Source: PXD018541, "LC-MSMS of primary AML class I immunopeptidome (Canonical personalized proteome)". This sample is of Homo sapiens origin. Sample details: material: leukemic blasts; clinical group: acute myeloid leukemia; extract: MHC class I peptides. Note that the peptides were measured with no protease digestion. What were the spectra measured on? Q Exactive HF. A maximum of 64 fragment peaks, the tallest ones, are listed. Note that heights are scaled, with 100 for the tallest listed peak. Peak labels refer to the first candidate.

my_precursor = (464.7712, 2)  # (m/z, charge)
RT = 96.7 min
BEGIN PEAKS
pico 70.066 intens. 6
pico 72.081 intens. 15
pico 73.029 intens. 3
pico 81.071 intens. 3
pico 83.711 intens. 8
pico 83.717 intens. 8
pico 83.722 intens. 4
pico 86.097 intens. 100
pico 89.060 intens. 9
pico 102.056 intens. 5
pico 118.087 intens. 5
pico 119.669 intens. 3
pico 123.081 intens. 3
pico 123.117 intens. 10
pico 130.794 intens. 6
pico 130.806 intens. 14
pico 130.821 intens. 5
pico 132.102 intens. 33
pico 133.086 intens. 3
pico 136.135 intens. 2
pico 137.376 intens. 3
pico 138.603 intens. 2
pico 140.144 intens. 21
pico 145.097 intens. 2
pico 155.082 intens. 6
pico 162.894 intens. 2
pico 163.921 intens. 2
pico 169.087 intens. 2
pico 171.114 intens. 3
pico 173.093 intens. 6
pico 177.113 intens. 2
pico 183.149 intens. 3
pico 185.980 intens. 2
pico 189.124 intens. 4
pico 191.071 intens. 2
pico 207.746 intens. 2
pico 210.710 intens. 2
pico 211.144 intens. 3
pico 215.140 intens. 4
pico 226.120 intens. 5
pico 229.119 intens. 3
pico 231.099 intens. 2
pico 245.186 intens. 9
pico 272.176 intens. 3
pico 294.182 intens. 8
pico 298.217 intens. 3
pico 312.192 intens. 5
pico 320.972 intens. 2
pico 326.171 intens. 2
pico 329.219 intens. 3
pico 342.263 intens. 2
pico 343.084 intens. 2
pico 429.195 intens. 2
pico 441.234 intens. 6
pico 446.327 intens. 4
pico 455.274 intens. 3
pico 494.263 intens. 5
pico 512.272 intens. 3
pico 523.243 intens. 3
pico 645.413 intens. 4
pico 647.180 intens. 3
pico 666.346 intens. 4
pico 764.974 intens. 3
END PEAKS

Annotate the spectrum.
70.066 imm(P); 86.097 imm(L/I); 102.056 imm(E); 132.102 y(1); 145.097 int(AT-CO); 155.082 int(AT-H2O); 173.093 int(AT); 183.149 int(IP-CO); 211.144 int(IP); 215.140 b(2); 245.186 y(2); 294.182 b(3)-H2O; 312.192 b(3); 441.234 b(4); 494.263 b(5)-H2O; 512.272 b(5); 666.346 b(7)-H2O

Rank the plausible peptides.
TIPEAATIL (95%)

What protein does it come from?
Spexin (SPX, Q9BT56), residues 80 to 88.

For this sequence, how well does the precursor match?
Using the theoretical m/z of 464.7711, one obtains an error of +0.2 ppm.

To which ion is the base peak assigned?
Ion imm(L/I) is the peak at m/z 86.097: the immonium ion of leucine or isoleucine.

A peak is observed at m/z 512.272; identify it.
m/z 512.272 is identified as b(5), representing the first 5 residues (TIPEA), charge 1+.